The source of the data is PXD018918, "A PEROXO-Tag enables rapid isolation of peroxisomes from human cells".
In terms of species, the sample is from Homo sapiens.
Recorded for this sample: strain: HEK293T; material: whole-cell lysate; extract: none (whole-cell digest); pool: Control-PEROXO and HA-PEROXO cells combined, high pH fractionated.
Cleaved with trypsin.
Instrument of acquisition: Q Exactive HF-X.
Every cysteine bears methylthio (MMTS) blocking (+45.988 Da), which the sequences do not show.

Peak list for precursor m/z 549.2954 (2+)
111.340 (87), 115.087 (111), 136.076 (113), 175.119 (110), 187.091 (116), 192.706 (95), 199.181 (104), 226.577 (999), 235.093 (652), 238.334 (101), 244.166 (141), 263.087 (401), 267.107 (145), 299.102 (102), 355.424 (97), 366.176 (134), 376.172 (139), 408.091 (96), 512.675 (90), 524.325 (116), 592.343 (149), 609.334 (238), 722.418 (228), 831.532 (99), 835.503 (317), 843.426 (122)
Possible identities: {"CLLLVHEPK": 0.99}
Mods: only the fixed ones
Molecular formula: C49H84N12O12S2
Monoisotopic mass: 1096.5773 Da
Order not shown by the fragments: C1-L2, V5-E7, P8-K9
Fragment ions:
244.166 → y_2
609.334 → y_5
722.418 → y_6
835.503 → y_7
263.087 → b_2
376.172 → b_3
235.093 → a_2
267.107 → int. HE
366.176 → int. VHE